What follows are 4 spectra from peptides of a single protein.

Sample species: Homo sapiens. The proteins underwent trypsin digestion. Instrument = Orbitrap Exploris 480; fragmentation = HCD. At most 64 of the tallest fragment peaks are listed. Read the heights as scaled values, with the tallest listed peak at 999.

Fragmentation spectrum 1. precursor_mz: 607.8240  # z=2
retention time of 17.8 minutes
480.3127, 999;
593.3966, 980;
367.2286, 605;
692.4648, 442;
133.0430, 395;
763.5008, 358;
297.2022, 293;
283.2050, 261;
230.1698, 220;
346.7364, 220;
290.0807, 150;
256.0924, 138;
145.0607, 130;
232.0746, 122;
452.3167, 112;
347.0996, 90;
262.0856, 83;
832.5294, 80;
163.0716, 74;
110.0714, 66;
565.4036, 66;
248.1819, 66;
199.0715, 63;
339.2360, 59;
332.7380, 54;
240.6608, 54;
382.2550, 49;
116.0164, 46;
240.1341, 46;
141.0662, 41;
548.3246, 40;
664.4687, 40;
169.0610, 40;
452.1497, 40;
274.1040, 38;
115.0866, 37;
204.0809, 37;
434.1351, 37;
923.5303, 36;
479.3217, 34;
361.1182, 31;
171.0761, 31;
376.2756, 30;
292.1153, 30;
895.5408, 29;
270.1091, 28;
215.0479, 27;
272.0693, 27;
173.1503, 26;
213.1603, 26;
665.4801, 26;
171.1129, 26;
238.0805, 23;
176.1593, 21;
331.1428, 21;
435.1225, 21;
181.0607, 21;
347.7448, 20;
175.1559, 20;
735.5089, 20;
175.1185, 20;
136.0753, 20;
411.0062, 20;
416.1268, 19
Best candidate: [TMT6plex]-HIIVAC[Carbamidomethyl]EGS, 99%
Peak annotations:
b(2)	480.3127
b(3)	593.3966
b(1)	367.2286
b(4)	692.4648
C(cam) immonium	133.0430
b(5)	763.5008
cleaved tag	230.1698
b(4)++	346.7364
C[Carbamidomethyl]E internal	290.0807
y(2)-H2O	145.0607
AC[Carbamidomethyl] internal	232.0746
a(2)	452.3167
C[Carbamidomethyl]EG internal	347.0996
C[Carbamidomethyl]E-CO internal	262.0856
y(2)	163.0716
H immonium	110.0714
a(3)	565.4036
a(1)	339.2360
b(5)++	382.2550
a(4)	664.4687
y(3)-H2O	274.1040
AC[Carbamidomethyl]-CO internal	204.0809
y(4)-H2O	434.1351
b(6)	923.5303
AC[Carbamidomethyl]E internal	361.1182
y(3)	292.1153
a(6)	895.5408
C[Carbamidomethyl]E-H2O internal	272.0693
IV internal	213.1603
VA internal	171.1129
VAC[Carbamidomethyl] internal	331.1428
a(5)	735.5089

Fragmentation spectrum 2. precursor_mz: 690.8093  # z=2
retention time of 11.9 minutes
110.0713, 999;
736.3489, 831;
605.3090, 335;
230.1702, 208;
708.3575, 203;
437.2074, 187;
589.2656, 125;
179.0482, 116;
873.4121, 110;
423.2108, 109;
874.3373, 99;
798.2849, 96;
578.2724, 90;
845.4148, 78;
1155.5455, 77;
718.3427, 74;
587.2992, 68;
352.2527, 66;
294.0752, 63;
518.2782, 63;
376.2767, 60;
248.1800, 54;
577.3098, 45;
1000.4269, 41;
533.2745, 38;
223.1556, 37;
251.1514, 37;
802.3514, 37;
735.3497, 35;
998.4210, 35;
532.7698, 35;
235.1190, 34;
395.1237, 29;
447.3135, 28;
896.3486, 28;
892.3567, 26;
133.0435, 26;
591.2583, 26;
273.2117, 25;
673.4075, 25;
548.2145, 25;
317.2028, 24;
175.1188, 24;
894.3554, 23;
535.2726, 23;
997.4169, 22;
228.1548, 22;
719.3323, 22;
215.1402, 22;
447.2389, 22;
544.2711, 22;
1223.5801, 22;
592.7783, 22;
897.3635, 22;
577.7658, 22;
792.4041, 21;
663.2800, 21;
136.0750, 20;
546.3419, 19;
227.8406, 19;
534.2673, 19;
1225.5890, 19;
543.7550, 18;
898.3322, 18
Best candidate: [TMT6plex]-SNSSMHITDC[Carbamidomethyl], 99%
Peak annotations:
H immonium	110.0713
b(5)	736.3489
b(4)	605.3090
cleaved tag	230.1702
a(5)	708.3575
b(6)++	437.2074
y(1)	179.0482
b(6)	873.4121
a(6)	845.4148
b(5)-H2O	718.3427
b(4)-H2O	587.2992
y(2)	294.0752
b(3)	518.2782
a(4)	577.3098
HI-CO internal	223.1556
HI internal	251.1514
y(3)	395.1237
C(cam) immonium	133.0435
b(1)	317.2028
b(8)-H2O++	535.2726
IT internal	215.1402
b(8)++	544.2711
b(9)-H2O++	592.7783

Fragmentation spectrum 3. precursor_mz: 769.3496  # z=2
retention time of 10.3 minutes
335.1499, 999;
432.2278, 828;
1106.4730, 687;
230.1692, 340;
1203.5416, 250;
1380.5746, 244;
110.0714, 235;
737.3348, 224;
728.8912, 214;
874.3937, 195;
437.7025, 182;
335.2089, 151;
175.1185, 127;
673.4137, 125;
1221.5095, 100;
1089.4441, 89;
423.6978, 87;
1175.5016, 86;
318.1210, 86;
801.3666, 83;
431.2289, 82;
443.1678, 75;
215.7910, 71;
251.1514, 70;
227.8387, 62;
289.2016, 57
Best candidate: [TMT6plex]-SN[Deamidated]SSMHITDC[Carbamidomethyl]R, 99%
Peak annotations:
y(2)	335.1499
b(2)	432.2278
y(9)	1106.4730
cleaved tag	230.1692
b(9)	1203.5416
H immonium	110.0714
b(5)	737.3348
b(6)	874.3937
b(6)++	437.7025
y(1)	175.1185
y(10)	1221.5095
y(9)-NH3	1089.4441
y(2)-NH3	318.1210
y(6)	801.3666
SSMH internal	443.1678
HI internal	251.1514
a(1)	289.2016

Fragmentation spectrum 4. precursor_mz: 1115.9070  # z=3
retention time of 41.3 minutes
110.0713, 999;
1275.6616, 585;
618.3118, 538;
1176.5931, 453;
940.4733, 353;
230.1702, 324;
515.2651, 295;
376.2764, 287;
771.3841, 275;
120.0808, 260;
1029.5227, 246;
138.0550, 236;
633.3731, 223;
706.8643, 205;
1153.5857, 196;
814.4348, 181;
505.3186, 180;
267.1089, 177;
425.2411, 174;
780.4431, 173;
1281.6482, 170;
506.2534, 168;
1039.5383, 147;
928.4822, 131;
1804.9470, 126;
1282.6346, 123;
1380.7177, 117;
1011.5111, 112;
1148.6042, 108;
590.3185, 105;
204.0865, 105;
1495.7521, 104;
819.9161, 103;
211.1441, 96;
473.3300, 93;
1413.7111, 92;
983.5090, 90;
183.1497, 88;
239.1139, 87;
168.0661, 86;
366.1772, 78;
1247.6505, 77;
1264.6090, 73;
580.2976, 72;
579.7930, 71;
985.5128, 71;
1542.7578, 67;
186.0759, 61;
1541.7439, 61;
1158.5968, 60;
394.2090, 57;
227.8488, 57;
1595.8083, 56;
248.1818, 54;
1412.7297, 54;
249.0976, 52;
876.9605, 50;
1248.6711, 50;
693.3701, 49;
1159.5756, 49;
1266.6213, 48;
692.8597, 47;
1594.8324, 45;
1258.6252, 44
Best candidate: [TMT6plex]-C[Carbamidomethyl]K[Succinyl]PVNTFVHEPLVDVQNVC[Carbamidomethyl]FQEK[TMT6plex], 90%
Peak annotations:
H immonium	110.0713
b(8)	1275.6616
b(2)	618.3118
b(7)	1176.5931
y(5)	940.4733
cleaved tag	230.1702
b(6)++	515.2651
y(1)	376.2764
b(10)++	771.3841
F immonium	120.0808
b(6)	1029.5227
y(3)	633.3731
b(9)++	706.8643
y(7)	1153.5857
b(4)	814.4348
y(2)	505.3186
HE internal	267.1089
K[Succinyl]PV internal	425.2411
y(4)	780.4431
y(8)	1281.6482
b(6)-H2O++	506.2534
y(6)	1039.5383
b(5)	928.4822
y(13)	1804.9470
y(9)	1380.7177
b(6)-H2O	1011.5111
a(7)	1148.6042
a(2)	590.3185
y(10)	1495.7521
b(11)++	819.9161
PL internal	211.1441
b(14)++	983.5090
PL-CO internal	183.1497
HE-CO internal	239.1139
VHE internal	366.1772
y(8)-NH3	1264.6090
b(7)-H2O++ M+1	580.2976
b(7)-H2O++	579.7930
b(10) M+1	1542.7578
b(10)	1541.7439
b(7)-H2O	1158.5968
b(9)	1412.7297
HE-H2O internal	249.0976
b(7)-NH3	1159.5756
b(8)-NH3	1258.6252

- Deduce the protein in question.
  Ribonuclease pancreatic (RNASE1, P07998).

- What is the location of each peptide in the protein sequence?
  CKPVNTFVHEPLVDVQNVCFQEK (68-90), SNSSMHITDC (103-112), SNSSMHITDCR (103-113), HIIVACEGS (133-141).

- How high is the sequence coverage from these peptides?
  The peptides cover 43 of the 156 residues, i.e. 28%.